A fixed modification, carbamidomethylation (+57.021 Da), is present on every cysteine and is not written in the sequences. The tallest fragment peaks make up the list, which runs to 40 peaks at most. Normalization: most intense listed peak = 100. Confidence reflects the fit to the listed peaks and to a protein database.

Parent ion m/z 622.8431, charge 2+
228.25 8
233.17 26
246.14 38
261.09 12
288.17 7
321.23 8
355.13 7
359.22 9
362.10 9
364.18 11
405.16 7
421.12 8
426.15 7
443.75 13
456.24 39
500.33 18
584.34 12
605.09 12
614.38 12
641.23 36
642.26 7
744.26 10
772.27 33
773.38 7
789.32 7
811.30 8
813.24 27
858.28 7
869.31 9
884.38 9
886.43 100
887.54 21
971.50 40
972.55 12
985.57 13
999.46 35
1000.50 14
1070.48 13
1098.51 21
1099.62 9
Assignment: RALDQGMNIVK
Chance of being right: 0.99
Modifications: none
Formula: C52H93N17O16S
Calculated mass: 1243.6707 Da
Cleavages seen: 7 of 10
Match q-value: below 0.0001
Protein's organism: Bacillus subtilis
Measured neutral mass: 1243.672 Da
Order not shown by the fragments: R1-D4
Ion assignments: 246.14 y2, 359.22 y3, 789.32 y7, 456.24 b4, 584.34 b5, 641.23 b6, 321.23 b6 2+, 772.27 b7, 886.43 b8, 999.46 b9, 1098.51 b10, 1070.48 y10-H2O, 869.31 b8-NH3, 971.50 a9, 443.75 b8 2+ or y8-H2O 2+, 500.33 b9 2+ or y9-H2O 2+, 642.26 b6 iso1, 773.38 b7 iso1, 887.54 b8 iso1, 1099.62 b10 iso1

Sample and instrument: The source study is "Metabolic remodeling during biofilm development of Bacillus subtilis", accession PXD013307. Taxonomy: Bacillus subtilis subsp. subtilis NCIB 3610 = ATCC 6051 = DSM 10. Sample details: strain: NCIB 3610; material: pellicle biofilm cells; time: 32 h. The protease used was trypsin. Fragmentation method: HCD. The fragment scans are low resolution (about ±0.5 m/z).